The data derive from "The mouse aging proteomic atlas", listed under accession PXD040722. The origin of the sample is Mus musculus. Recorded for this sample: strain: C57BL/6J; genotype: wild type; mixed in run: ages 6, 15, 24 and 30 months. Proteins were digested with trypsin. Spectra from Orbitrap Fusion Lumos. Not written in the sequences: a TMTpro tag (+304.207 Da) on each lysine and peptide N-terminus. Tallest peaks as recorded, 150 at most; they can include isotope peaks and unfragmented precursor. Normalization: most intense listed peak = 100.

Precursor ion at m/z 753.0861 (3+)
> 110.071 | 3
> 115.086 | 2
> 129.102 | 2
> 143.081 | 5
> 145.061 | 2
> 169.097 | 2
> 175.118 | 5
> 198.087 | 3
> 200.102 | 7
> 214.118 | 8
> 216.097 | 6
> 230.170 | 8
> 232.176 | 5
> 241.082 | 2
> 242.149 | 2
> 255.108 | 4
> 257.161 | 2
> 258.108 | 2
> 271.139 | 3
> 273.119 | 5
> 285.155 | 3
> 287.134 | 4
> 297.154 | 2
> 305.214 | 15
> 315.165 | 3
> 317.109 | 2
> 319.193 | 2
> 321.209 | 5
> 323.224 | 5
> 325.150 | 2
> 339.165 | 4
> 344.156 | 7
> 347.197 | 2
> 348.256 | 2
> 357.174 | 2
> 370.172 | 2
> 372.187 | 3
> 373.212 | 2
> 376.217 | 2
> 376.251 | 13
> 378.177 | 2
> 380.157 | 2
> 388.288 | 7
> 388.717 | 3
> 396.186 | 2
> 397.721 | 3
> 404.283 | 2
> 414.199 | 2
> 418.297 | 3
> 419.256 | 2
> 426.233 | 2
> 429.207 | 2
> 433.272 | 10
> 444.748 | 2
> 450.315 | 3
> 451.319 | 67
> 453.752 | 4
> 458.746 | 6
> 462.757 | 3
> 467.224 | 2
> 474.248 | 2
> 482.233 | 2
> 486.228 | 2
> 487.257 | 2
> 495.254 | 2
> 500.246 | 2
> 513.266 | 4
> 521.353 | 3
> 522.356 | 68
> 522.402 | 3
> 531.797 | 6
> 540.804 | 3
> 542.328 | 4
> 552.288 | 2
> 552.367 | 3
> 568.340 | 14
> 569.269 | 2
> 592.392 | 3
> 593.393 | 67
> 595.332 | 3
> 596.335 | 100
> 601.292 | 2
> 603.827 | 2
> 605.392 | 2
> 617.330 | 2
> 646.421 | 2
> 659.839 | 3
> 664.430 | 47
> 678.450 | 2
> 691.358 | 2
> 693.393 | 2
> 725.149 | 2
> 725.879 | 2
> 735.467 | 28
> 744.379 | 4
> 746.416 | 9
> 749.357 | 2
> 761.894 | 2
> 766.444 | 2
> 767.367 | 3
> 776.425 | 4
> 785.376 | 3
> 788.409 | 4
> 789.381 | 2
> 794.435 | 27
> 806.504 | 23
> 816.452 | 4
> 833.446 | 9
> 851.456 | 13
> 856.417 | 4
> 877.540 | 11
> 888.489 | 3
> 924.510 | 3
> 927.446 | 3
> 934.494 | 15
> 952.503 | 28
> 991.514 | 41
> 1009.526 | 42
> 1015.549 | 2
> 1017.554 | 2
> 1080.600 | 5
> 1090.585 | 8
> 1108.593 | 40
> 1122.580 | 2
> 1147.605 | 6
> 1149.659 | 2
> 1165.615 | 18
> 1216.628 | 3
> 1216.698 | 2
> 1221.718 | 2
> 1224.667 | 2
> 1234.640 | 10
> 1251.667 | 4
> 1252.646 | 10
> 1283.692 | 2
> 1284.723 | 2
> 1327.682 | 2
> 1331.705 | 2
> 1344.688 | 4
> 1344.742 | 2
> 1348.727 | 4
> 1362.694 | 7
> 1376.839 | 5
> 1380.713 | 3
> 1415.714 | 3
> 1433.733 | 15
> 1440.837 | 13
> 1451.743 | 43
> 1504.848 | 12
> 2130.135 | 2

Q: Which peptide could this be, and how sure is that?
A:
1. AGYPTGTGVGSQAAAAAAK 99%

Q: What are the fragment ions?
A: internal-AA-CO at 115.086, internal-AA at 143.081, internal-GS at 145.061, internal-SQ-H2O at 198.087, internal-QA at 200.102, internal-GVG at 214.118, internal-SQ at 216.097, internal-GSQ-H2O at 255.108, internal-QAA at 271.139, internal-GSQ at 273.119, internal-AAAA at 285.155, internal-SQA at 287.134, cleaved tag at 305.214, internal-GTGV at 315.165, internal-GSQA at 344.156, a_1 at 348.256, internal-PTGT at 357.174, internal-VGSQ at 372.187, b_1 at 376.251, internal-PTGTG at 414.199, b_2 at 433.272, y_1 at 451.319, internal-PTGTGV at 513.266, y_2 at 522.356, a_3 at 568.340, y_3 at 593.393, b_3 at 596.335, y_4-H2O at 646.421, y_4 at 664.430, b_4 at 693.393, y_5 at 735.467, a_5 at 766.444, b_5-H2O at 776.425, b_5 at 794.435, y_6 at 806.504, b_6-H2O at 833.446, b_6 at 851.456, y_7 at 877.540, a_7 at 924.510, b_7-H2O at 934.494, b_7 at 952.503, b_8-H2O at 991.514, b_8 at 1009.526, a_9 at 1080.600, b_9-H2O at 1090.585, b_9 at 1108.593, b_10-H2O at 1147.605, y_10 at 1149.659, b_10 at 1165.615, b_11-H2O at 1234.640, b_11 at 1252.646, b_12-H2O at 1362.694, b_12 at 1380.713, b_13-H2O at 1433.733, b_13 at 1451.743